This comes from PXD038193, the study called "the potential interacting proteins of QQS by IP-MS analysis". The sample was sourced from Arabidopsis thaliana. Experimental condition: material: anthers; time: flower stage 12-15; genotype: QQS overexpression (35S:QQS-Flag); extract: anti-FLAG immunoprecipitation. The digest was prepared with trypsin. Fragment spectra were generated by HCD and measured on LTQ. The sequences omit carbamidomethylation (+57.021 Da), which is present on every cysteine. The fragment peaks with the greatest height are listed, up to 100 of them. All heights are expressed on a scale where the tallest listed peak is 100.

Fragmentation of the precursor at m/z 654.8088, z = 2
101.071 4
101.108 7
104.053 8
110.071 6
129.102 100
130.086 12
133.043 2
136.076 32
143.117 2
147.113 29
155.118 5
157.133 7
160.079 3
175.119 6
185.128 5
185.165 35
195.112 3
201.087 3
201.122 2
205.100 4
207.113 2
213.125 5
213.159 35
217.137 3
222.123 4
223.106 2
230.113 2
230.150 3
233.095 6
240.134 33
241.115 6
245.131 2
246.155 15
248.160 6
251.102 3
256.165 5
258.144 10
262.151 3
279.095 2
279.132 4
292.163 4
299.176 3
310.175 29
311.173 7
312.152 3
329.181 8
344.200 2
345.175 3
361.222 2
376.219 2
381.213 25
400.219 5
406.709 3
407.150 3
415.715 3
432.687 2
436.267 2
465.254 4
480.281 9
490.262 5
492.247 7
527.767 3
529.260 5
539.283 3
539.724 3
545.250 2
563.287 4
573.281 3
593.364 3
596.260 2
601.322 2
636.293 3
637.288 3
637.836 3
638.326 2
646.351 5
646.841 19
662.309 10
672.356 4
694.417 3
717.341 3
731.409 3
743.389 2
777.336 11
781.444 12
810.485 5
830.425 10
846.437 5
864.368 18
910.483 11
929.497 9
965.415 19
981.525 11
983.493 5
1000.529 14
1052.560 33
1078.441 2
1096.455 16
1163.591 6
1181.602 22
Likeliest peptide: VLMTSN(deam)GDEVSR (confidence 99%)
PTMs: deamidation on N6
Chemical formula: C52H89N15O22S
Monoisotopic mass: 1307.6027 Da
Intensity explained: 21%
Precursor neutral mass: 1307.603 Da
Order taken from the database: V1-L2, G7-D8
Peaks accounted for: 175.119 (y1), 262.151 (y2), 361.222 (y3), 490.262 (y4), 662.309 (y6), 777.336 (y7), 864.368 (y8), 432.687 (y8 2+), 965.415 (y9), 1096.455 (y10), 213.159 (b2), 344.200 (b3), 1078.441 (y10-H2O), 539.724 (y10-H2O 2+), 185.165 (a2), 104.053 (imm(M))